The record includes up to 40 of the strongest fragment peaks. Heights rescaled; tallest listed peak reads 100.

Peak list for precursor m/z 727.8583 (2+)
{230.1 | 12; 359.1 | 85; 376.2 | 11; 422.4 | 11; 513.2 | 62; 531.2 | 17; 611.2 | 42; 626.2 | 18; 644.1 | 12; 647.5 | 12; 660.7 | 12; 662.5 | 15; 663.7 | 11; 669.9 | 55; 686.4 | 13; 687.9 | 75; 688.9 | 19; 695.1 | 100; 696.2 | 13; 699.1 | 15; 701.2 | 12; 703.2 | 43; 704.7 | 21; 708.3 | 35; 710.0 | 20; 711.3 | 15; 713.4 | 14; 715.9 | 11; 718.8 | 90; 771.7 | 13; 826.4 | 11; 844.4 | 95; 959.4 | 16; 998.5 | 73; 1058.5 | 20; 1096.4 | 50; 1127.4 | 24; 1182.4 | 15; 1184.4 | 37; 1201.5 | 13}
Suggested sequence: [TMT6plex]-S[Phospho]VDISLGDSPR
ID confidence: firm
Error: +0.3 ppm
Share of listed intensity explained: 50%
Protein: Pleckstrin homology domain-containing family A member 7 (PLEKHA7, Q6IQ23)
Taxon: Homo sapiens
Explained peaks:
y3+ 359.1
b3-H3PO4+ 513.2
y5+ 531.2
b3+ 611.2
b4-H3PO4+ or y6-H2O+ 626.2
y6+ 644.1
b5-H3PO4+ or y7-H2O+ 713.4
precursor-H2O++ 718.8
b6-H3PO4+ or y8-H2O+ 826.4
y8+ 844.4
y9+ 959.4
b8-H3PO4+ 998.5
y10+ 1058.5
b8+ 1096.4
b10-H3PO4+ 1182.4

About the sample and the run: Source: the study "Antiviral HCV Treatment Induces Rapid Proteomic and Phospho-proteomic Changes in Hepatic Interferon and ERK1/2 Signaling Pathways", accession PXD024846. The origin of the sample is Homo sapiens. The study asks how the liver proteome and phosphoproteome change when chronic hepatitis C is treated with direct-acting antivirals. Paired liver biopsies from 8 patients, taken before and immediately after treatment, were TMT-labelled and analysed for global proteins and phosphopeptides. Recorded for this sample: material: liver biopsy; clinical group: chronic hepatitis C virus infection; treatment: before and after direct-acting antiviral therapy mixed in TMT plex. Mass spectrometer: Orbitrap Fusion. Fragments were measured at unit resolution, so match them within 0.5 m/z.